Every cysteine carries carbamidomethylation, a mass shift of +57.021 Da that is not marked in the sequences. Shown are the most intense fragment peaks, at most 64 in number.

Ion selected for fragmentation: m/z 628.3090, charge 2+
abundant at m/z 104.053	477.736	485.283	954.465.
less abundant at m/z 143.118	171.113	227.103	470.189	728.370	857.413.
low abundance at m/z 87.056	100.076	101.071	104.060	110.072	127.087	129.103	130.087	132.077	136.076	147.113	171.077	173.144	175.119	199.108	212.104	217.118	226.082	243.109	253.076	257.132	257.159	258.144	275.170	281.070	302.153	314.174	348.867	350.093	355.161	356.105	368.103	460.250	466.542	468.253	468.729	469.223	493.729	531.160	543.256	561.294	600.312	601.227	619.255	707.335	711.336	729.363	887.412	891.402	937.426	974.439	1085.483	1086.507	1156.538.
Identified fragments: y1+ = 175.119, y4+ = 485.283, y5+ = 600.312, y6+ = 728.370, y7+ = 857.413, y8+ = 954.465, y8++ = 477.736, y9++ = 543.256, y10+ = 1156.538, b2+ = 171.113, b3+ = 302.153, y2-NH3+ = 257.159, y4-NH3+ = 468.253, y6-NH3+ = 711.336, y8-H2O++ = 468.729, y8-NH3++ = 469.223, a2+ = 143.118, internal-PE-CO = 199.108, internal-PN = 212.104, internal-PE = 227.103, internal-PEQ = 355.161, internal-PEQD = 470.189, immonium N = 87.056, immonium Q = 101.071, immonium M = 104.053
Hits:
#1 VAMPEQDPNVR [very high, 99%]
Formula: C52H86N16O18S; Calculated monoisotopic mass: 1254.6027 Da; Share of listed intensity explained: 76%; Backbone bonds with an ion: 8 of 10; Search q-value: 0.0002; From protein: Glutamate synthase (NADPH), homotetrameric (gltA, B0MGB5); Protein positions: 9-19; Residues whose order the peaks leave open: P8-V10

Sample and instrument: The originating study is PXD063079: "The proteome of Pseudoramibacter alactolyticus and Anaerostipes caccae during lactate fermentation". The study's record names Anaerostipes caccae and Pseudoramibacter alactolyticus. Sample conditions: material: cells; time: mid-exponential phase. Protease: trypsin. The fragmentation method was HCD, and the measurements were made on Q Exactive.